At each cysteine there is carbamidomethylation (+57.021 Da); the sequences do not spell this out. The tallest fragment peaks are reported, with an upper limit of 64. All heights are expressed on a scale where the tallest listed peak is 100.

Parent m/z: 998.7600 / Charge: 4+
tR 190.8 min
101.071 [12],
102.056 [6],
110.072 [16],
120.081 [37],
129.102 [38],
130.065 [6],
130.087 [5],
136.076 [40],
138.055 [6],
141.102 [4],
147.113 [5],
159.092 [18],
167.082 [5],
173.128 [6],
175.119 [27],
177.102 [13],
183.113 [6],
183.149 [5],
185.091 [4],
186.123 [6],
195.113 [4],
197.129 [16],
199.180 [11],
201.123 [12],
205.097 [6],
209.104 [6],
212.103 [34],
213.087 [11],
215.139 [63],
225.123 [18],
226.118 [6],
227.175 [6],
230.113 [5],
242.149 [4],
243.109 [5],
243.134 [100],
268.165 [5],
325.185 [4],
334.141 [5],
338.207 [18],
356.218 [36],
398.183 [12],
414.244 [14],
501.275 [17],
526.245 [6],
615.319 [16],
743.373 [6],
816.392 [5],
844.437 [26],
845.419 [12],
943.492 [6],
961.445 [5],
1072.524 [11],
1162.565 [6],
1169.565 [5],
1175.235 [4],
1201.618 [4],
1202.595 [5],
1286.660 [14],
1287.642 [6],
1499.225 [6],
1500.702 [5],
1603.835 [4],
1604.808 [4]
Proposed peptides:
1) ELLLPNWQGSGSHGLTIAQRDDGVFVQEVTQNSPAAR at M+1, highly likely, 90%
Theoretical neutral mass: 3989.9984 Da
Matched intensity: 69%
Bonds covered: 13 of 36
Protein match: Neuroblast differentiation-associated protein AHNAK (AHNAK, Q09666)
Residues: 9-45
Species: Homo sapiens
Precursor neutral mass: 3991.011 Da (M+1 peak)
Assigned peaks: b2 = 243.134; a2 = 215.139; F immonium = 120.081; b3 = 356.218; PN internal = 212.103; y1 = 175.119; y8 = 844.437; b3-H2O = 338.207; W immonium = 159.092; b2-H2O = 225.123; y5 = 501.275; y6 = 615.319; H immonium = 110.072; y4 = 414.244; y24²⁺ = 1286.660; VT internal = 201.123; PNW internal = 398.183; Q immonium = 101.071; y10 = 1072.524; LL-CO internal = 199.180; LL internal = 227.175; y7 = 743.373; VT-CO internal = 173.128; a1 = 102.056; VT-H2O internal = 183.113; y29²⁺ = 1499.225; y9 = 943.492; TQ internal = 230.113; QN internal = 243.109; SP-H2O internal = 167.082; SP internal = 185.091; y22²⁺ = 1201.618; LPN internal = 325.185

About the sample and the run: Sample origin: Homo sapiens. Recorded for this sample: strain: HUVEC (primary human umbilical vein endothelial cells); material: endothelial cells; treatment: interleukin 1-beta; extract: cytoplasmic fraction; method: Q Exactive, data-dependent acquisition, label-free. The protease here was trypsin. For these spectra the fragmentation method was HCD.